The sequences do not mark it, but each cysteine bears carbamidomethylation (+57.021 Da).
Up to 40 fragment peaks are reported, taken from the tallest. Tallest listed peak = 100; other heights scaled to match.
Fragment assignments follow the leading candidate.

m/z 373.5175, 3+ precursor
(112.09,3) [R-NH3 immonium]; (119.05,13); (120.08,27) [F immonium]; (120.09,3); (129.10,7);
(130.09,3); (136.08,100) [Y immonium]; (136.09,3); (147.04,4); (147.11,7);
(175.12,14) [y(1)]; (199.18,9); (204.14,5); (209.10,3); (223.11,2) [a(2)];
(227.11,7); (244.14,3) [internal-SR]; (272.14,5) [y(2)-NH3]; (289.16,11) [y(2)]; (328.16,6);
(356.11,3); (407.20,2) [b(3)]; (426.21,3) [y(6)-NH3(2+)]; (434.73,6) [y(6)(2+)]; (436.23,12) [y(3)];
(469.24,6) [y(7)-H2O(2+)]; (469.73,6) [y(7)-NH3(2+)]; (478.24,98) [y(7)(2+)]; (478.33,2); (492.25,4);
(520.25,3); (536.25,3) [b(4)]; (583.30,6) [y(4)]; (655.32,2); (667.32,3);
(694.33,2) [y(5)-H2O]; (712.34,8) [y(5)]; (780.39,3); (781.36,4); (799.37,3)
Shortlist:
- YSREFFNR (99%)
Mods: none | Precursor error: +0.2 ppm | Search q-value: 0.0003 | Observed mass: 1117.531 Da | Residues whose order the peaks leave open: none

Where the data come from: The study's record names Homo sapiens and Mus musculus. Sample conditions: strain: C57BL/6; material: cerebellum; genotype: wild type; extract: whole tissue lysate (8 M urea); method: Orbitrap Exploris 480. Digestion of the proteins employed trypsin. Method used for fragmentation: HCD.